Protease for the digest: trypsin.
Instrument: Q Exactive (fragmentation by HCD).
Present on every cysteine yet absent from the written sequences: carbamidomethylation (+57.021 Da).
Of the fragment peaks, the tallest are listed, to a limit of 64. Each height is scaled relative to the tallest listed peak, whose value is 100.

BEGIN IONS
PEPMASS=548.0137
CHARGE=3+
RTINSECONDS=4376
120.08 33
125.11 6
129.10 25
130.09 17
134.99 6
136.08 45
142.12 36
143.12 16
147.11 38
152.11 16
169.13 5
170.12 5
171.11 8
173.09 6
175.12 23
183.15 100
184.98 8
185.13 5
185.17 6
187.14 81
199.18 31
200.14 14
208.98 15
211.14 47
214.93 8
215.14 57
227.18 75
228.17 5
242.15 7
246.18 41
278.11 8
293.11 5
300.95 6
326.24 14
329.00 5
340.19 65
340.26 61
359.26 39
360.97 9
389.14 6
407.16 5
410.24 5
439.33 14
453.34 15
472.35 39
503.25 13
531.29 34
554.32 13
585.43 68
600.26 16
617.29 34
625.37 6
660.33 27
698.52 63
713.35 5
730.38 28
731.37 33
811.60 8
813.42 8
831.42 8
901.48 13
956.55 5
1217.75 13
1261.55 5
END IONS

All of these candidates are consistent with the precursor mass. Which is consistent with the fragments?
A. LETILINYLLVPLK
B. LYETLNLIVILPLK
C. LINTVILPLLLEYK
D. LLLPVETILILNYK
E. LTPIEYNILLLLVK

E, which is LTPIEYNILLLLVK.

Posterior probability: 0.99
Fragment assignments: 147.11 [y1], 246.18 [y2], 359.26 [y3], 472.35 [y4], 585.43 [y5], 698.52 [y6], 811.60 [y7], 1217.75 [y10], 215.14 [b2], 554.32 [b5], 831.42 [b7], 129.10 [y1-H2O], 130.09 [y1-NH3], 228.17 [y2-H2O], 813.42 [b7-H2O], 187.14 [a2], 326.24 [internal LLV], 340.19 [internal PIE], 340.26 [internal ILL], 389.14 [internal EYN-H2O], 407.16 [internal EYN], 439.33 [internal LLLV], 453.34 [internal ILLL], 503.25 [internal PIEY], 617.29 [internal PIEYN], 730.38 [internal PIEYNI], 136.08 [imm. Y]